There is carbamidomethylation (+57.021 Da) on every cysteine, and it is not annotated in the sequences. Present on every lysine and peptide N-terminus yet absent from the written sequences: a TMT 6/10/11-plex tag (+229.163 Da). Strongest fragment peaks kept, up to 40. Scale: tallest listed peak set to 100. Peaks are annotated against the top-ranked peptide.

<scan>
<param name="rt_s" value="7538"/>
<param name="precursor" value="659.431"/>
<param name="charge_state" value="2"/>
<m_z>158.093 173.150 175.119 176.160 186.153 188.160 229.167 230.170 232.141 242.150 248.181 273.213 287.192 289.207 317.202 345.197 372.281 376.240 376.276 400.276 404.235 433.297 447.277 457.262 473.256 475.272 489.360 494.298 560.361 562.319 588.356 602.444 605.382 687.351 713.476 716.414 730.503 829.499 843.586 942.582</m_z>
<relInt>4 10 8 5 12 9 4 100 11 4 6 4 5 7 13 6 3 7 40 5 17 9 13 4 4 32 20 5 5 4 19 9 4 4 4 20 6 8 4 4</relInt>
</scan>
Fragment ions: 376.276 is y(1) +K, 489.360 is y(2) +L, 602.444 is y(3) +I, 730.503 is y(4) +Q, 843.586 is y(5) +I, 317.202 is b(1) +S, 404.235 is b(2) +S, 475.272 is b(3) +A, 588.356 is b(4) +I, 716.414 is b(5) +Q, 829.499 is b(6) +I, 942.582 is b(7) +L, 713.476 is y(4)-NH3, 457.262 is b(3)-H2O, 289.207 is a(1), 376.240 is a(2), 447.277 is a(3), 560.361 is a(4), 242.150 is internal IQ, 230.170 is intact tag
Proposed peptide: SSAIQILK 99%
Mods: only the fixed ones
Formula: C54[13C]8H110N12[15N]2O16
Explained intensity: 73%
Cleavages seen: 7 of 7
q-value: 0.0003
Observed mass: 1316.847 Da
Order not fixed by the main ion series: none

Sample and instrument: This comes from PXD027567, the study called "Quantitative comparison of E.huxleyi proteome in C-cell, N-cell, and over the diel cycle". The analysed material came from Emiliania huxleyi. Digestion was done with trypsin. Precursors were fragmented using HCD; instrument: Q Exactive HF.